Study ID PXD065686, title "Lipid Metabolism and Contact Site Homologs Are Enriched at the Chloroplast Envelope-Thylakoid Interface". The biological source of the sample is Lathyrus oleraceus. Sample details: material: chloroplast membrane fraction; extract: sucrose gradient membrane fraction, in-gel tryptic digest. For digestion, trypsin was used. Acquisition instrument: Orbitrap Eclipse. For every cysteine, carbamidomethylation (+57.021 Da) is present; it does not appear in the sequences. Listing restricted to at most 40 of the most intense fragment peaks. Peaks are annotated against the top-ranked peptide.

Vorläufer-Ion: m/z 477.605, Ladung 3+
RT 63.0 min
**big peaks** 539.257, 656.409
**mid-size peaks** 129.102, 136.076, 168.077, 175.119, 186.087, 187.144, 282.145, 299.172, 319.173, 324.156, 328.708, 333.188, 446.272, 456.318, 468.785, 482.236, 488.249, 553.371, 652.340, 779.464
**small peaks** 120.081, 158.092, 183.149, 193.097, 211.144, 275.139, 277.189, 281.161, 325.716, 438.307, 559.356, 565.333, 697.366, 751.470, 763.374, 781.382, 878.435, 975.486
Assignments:
m/z 136.076: imm. Y
m/z 158.092: y1-NH3
m/z 175.119: y1
m/z 183.149: int(LP-CO)
m/z 187.144: a2
m/z 211.144: int(LP)
m/z 277.189: b5++
m/z 319.173: y3
m/z 324.156: int(PPE)
m/z 325.716: b6++
m/z 438.307: b4-H2O
m/z 456.318: b4
m/z 482.236: y4
m/z 488.249: y9++
m/z 539.257: y5
m/z 553.371: b5
m/z 652.340: y6
m/z 751.470: a7
m/z 763.374: y7-H2O
m/z 779.464: b7
m/z 781.382: y7
m/z 878.435: y8
m/z 975.486: y9
Candidates, best first:
1) TLKLPPELGYGSR (99%)
Formula: C65H107N17O19 | Theoretical neutral mass: 1429.7929 Da | Matched intensity: 54% | Backbone bonds with an ion: 8 of 12 | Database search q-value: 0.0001 | From protein: peptidylprolyl isomerase (KIW84_072207, A0A9D4VMD4) | Taxon: Pisum sativum | Neutral mass: 1429.793 Da | Order not fixed by the main ion series: T1-L4, G11-S12